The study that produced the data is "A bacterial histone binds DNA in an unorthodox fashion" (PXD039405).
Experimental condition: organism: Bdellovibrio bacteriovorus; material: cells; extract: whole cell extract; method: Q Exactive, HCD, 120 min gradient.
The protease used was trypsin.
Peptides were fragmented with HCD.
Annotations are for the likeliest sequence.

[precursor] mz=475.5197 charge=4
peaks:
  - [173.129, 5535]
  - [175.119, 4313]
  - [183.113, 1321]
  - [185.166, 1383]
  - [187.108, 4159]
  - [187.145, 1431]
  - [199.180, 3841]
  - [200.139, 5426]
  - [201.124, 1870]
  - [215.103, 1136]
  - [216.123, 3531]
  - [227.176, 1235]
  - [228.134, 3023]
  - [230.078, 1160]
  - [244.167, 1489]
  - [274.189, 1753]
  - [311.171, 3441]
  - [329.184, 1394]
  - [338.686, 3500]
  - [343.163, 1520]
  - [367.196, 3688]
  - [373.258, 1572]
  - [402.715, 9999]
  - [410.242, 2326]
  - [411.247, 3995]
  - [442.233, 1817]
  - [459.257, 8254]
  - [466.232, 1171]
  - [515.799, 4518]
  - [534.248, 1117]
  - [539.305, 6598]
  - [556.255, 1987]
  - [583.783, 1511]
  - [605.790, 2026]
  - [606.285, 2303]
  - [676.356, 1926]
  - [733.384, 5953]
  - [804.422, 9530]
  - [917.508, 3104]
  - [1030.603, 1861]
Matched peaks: {"y1+": 175.119, "y2+": 274.189, "y3+": 411.247, "y4+": 539.305, "y5++": 338.686, "y6+": 733.384, "y6++": 367.196, "y7+": 804.422, "y7++": 402.715, "y8+": 917.508, "y8++": 459.257, "y9++": 515.799, "b2+": 228.134, "b3+": 329.184, "b3-H2O+": 311.171, "b4-H2O+": 410.242, "a2+": 200.139, "int. TV-CO": 173.129, "int. TV-H2O": 183.113, "int. LI-CO": 199.180, "int. TV": 201.124, "int. LI": 227.176, "int. DN": 230.078, "int. LDN": 343.163, "int. VLDN": 442.233}
ID: NLTVLDNVLIAGHQHVR (secure, 99%)
Chemical formula: C83H139N27O24; Share of listed intensity explained: 78%; Backbone bonds with an ion: 11 of 16; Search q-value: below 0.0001; Protein match: High-affinity branched-chain amino acid ABC transporter ATP-binding protein LivG (livG, A0A1Z3N534); Residues: 99-115; Residues the ladder does not order: N1-L2, V4-V8